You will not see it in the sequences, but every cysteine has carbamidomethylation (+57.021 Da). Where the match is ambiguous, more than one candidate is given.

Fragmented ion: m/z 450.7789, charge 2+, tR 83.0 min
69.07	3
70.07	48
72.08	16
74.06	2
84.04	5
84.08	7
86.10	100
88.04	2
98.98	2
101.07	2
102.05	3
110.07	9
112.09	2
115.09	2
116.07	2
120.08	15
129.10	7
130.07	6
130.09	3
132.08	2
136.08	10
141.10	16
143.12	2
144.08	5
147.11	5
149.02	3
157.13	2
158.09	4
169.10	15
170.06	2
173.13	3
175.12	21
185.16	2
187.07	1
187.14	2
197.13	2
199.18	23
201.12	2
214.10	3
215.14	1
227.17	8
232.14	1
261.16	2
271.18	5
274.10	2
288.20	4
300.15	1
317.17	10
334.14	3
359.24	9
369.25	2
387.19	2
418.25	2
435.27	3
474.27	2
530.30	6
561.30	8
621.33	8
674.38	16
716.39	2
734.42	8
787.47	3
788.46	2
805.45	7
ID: ILLSDALR
Match probability: 0.99
PTMs: none; Intensity explained: 45%; From protein: Vacuolar protein sorting-associated, putative (C4QPU2); Species: Schistosoma mansoni
Peaks accounted for: 175.12: y1, 288.20: y2, 359.24: y3, 474.27: y4, 561.30: y5, 674.38: y6, 787.47: y7, 227.17: b2, 158.09: y1-NH3, 271.18: y2-NH3, 199.18: a2, 173.13: int(LS-CO), 187.07: int(DA), 201.12: int(LS), 274.10: int(SDA), 300.15: int(DAL), 387.19: int(LSDA), 86.10: imm. L/I, 88.04: imm. D, 112.09: imm. R-NH3

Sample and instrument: Sample source (organism): Schistosoma mansoni. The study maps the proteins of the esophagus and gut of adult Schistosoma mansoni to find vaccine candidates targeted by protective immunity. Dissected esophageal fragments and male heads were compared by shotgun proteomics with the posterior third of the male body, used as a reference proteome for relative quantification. Cleaved with trypsin.